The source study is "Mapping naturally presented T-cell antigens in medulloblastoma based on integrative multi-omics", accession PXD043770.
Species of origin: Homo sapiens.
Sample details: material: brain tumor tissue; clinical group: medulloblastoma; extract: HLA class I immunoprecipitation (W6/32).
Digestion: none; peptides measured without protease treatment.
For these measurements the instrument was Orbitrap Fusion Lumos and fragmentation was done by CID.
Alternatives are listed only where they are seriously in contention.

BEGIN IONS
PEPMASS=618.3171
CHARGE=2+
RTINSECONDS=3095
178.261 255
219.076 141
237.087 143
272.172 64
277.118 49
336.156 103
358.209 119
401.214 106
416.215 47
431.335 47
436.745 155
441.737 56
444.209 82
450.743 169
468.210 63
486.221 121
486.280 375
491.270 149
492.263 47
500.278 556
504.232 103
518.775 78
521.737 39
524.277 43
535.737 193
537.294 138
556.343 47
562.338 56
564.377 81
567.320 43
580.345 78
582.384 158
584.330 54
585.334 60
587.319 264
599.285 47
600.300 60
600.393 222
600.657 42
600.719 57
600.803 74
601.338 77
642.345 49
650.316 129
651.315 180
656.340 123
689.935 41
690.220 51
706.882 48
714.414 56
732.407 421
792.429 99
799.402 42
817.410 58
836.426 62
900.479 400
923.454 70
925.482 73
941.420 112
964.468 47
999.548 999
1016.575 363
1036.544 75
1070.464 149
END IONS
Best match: STFGELTVEPR
Confidence: 0.99
Mods: none; Calculated monoisotopic mass: 1234.6194 Da; Mass error: +0.2 ppm; Share of listed intensity explained: 19%; Cleavages seen: 6 of 10; Observed mass: 1234.620 Da; Residues the ladder does not order: S1-T2, G4-E5, L6-T7, P10-R11
Peak annotations: y4 500.28, y8 900.48, y8^2 450.74, y3 401.21, b3 336.16, y2 272.17, b8-H2O 817.41, y6 714.41, y8-H2O^2 441.74, b9 964.47, y9^2 524.28